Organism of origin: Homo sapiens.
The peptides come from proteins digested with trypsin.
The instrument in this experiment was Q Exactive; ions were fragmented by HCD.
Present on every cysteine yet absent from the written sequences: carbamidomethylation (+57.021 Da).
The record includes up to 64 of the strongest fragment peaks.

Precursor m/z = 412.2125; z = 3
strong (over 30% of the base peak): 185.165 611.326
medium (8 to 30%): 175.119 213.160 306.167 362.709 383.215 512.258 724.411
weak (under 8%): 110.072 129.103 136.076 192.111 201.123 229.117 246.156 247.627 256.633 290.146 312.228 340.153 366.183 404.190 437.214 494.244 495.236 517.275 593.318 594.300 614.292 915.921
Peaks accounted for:
  175.119 y1 +R
  290.146 y2 +D
  404.190 y3 +N
  517.275 y4 +L
  614.292 y5-NH3
  495.236 y8-H2O++
ID: KVTM[Oxidation]QNLNDR 0.85
PTMs: oxidation on M4
Elemental formula: C49H87N17O18S
Calculated mass: 1233.6136 Da
Precursor error: +1.7 ppm
Backbone bonds with an ion: 4 of 9
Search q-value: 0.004
Measured neutral mass: 1233.616 Da
Residues whose order the peaks leave open: K1-N6